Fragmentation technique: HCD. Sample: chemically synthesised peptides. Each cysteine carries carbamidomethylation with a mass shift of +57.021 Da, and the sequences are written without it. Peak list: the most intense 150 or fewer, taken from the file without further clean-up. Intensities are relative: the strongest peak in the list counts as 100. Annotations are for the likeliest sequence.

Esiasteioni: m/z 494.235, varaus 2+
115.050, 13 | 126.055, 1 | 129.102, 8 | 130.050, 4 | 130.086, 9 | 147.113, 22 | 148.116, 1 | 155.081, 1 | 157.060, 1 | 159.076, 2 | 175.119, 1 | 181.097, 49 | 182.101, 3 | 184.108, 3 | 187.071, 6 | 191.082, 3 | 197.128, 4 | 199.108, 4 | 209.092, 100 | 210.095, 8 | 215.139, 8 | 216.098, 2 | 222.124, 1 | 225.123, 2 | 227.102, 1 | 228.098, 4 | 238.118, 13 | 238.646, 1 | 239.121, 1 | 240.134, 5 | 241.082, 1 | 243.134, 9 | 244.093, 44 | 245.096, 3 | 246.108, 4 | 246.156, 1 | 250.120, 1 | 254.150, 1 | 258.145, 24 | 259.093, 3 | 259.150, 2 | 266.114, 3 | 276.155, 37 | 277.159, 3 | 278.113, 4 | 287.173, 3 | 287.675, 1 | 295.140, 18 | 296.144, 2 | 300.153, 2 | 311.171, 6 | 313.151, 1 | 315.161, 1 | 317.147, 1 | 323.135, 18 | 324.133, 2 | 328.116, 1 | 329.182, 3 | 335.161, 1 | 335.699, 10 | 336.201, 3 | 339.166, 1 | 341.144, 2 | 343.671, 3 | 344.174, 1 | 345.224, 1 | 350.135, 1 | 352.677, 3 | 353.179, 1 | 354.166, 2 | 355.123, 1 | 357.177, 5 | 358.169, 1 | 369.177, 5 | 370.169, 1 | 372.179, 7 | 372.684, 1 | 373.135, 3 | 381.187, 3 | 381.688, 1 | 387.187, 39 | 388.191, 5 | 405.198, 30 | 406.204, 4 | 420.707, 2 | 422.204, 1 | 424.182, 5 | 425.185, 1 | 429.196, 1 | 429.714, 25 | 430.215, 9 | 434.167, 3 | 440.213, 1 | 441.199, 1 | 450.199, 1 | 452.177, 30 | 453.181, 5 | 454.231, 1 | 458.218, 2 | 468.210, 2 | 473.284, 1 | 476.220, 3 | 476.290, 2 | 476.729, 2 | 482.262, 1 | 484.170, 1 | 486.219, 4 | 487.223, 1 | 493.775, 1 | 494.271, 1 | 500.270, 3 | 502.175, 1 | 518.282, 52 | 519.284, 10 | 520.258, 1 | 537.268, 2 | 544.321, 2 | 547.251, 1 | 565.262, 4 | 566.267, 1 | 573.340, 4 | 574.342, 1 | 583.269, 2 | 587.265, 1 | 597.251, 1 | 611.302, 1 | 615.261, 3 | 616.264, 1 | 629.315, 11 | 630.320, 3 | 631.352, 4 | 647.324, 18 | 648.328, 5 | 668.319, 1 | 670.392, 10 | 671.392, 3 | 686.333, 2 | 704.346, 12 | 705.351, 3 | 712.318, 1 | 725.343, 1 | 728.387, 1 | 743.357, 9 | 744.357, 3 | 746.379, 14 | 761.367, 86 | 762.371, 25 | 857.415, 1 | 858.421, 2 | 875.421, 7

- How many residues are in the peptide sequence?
  Peptide length = 9 residues.

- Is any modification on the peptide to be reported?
  No, nothing to report.

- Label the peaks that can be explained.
  m/z 115.050: internal-GG
m/z 129.102: y1-H2O
m/z 130.086: y1-NH3
m/z 147.113: y1
m/z 148.116: y1 isotope
m/z 155.081: internal-PG
m/z 159.076: internal-GE-CO
m/z 187.071: internal-GE
m/z 199.108: a2
m/z 209.092: b2-H2O
m/z 210.095: b2-H2O isotope
m/z 227.102: b2
m/z 241.082: internal-EE-H2O
m/z 244.093: internal-GGE
m/z 245.096: internal-GGE isotope
m/z 258.145: y2-H2O
m/z 259.093: internal-EE
m/z 259.150: y2-H2O isotope
m/z 266.114: b3-H2O
m/z 276.155: y2
m/z 277.159: y2 isotope
m/z 300.153: internal-GEI
m/z 313.151: a4
m/z 315.161: y5-H2O^2
m/z 323.135: b4-H2O
m/z 341.144: b4
m/z 343.671: y6-H2O^2
m/z 344.174: y6-H2O^2 isotope
m/z 352.677: y6^2
m/z 353.179: y6^2 isotope
m/z 357.177: internal-GGEI
m/z 372.179: y7-H2O^2
m/z 372.684: y7-H2O^2 isotope
m/z 381.187: y7^2
m/z 381.688: y7^2 isotope
m/z 387.187: y3-H2O
m/z 388.191: y3-H2O isotope
m/z 405.198: y3
m/z 406.204: y3 isotope
m/z 420.707: y8-H2O^2
m/z 429.196: internal-GEIE
m/z 429.714: y8^2
m/z 430.215: y8^2 isotope
m/z 452.177: b5-H2O
m/z 453.181: b5-H2O isotope
m/z 454.231: internal-PGGEI
m/z 500.270: y4-H2O
m/z 518.282: y4
m/z 519.284: y4 isotope
m/z 565.262: b6-H2O
m/z 566.267: b6-H2O isotope
m/z 583.269: b6
m/z 629.315: y5-H2O
m/z 630.320: y5-H2O isotope
m/z 647.324: y5
m/z 648.328: y5 isotope
m/z 686.333: y6-H2O
m/z 704.346: y6
m/z 705.351: y6 isotope
m/z 712.318: b7
m/z 743.357: y7-H2O
m/z 744.357: y7-H2O isotope
m/z 761.367: y7
m/z 762.371: y7 isotope
m/z 858.421: y8

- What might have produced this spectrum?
  EPGGEIEEK
Reliability: 0.99
Likely interfering peptide: IEDSAQVAR (2+, m/z 494.76): y1 175.119, b2 243.134, y2 246.156, y3 345.224, y4 473.284, y5 544.321, y6 631.352, y7 746.379, y8 875.421